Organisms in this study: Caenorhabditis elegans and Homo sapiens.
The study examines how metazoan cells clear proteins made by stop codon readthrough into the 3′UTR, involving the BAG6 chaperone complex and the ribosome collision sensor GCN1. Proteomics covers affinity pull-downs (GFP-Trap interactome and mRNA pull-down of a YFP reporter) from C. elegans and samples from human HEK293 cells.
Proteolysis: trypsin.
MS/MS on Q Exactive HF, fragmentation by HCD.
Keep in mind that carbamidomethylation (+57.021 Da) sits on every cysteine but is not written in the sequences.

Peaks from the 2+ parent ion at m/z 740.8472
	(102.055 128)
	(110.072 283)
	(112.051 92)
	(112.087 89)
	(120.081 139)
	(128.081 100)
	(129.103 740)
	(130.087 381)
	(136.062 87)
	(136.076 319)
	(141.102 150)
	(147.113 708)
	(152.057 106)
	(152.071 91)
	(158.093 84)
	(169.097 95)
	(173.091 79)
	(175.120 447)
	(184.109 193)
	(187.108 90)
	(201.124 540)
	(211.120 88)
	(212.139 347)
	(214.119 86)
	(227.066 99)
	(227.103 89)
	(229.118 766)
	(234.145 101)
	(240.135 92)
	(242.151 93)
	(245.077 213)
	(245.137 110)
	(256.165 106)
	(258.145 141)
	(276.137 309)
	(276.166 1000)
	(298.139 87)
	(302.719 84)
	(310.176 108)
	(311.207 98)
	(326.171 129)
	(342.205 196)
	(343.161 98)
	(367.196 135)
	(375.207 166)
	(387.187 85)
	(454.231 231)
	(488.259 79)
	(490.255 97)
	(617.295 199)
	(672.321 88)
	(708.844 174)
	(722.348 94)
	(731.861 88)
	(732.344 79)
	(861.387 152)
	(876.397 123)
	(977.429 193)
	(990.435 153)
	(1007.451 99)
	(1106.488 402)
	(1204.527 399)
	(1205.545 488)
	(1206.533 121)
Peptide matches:
1. M[Oxidation]KVETCVYSGYK - 99%
Theoretical neutral mass: 1479.6738 Da
Precursor mass error: +4.1 ppm
Matched intensity: 41%
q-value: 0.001
Source protein: Large ribosomal subunit protein eL24 (rpl-24, O01868)
Residues: 1-12
Observed mass: 1479.680 Da
Order not shown by the fragments: M1-K2, C6-V7
Annotation:
	(102.055 128) (imm(E))
	(110.072 283) (unknown)
	(112.051 92) (unknown)
	(112.087 89) (unknown)
	(120.081 139) (unknown)
	(128.081 100) (unknown)
	(129.103 740) (y1-H2O)
	(130.087 381) (y1-NH3)
	(136.062 87) (unknown)
	(136.076 319) (imm(Y))
	(141.102 150) (unknown)
	(147.113 708) (y1)
	(152.057 106) (unknown)
	(152.071 91) (unknown)
	(158.093 84) (unknown)
	(169.097 95) (unknown)
	(173.091 79) (unknown)
	(175.120 447) (unknown)
	(184.109 193) (unknown)
	(187.108 90) (unknown)
	(201.124 540) (unknown)
	(211.120 88) (unknown)
	(212.139 347) (b2-CH4SO)
	(214.119 86) (unknown)
	(227.066 99) (unknown)
	(227.103 89) (unknown)
	(229.118 766) (unknown)
	(234.145 101) (unknown)
	(240.135 92) (unknown)
	(242.151 93) (unknown)
	(245.077 213) (unknown)
	(245.137 110) (unknown)
	(256.165 106) (unknown)
	(258.145 141) (unknown)
	(276.137 309) (b2)
	(276.166 1000) (unknown)
	(298.139 87) (unknown)
	(302.719 84) (unknown)
	(310.176 108) (y2)
	(311.207 98) (b3-CH4SO)
	(326.171 129) (unknown)
	(342.205 196) (unknown)
	(343.161 98) (unknown)
	(367.196 135) (y3)
	(375.207 166) (b3)
	(387.187 85) (unknown)
	(454.231 231) (y4)
	(488.259 79) (unknown)
	(490.255 97) (unknown)
	(617.295 199) (y5)
	(672.321 88) (unknown)
	(708.844 174) (parent-CH4SO++)
	(722.348 94) (unknown)
	(731.861 88) (unknown)
	(732.344 79) (parent-NH3++)
	(861.387 152) (unknown)
	(876.397 123) (y7)
	(977.429 193) (y8)
	(990.435 153) (unknown)
	(1007.451 99) (unknown)
	(1106.488 402) (y9)
	(1204.527 399) (unknown)
	(1205.545 488) (y10)
	(1206.533 121) (unknown)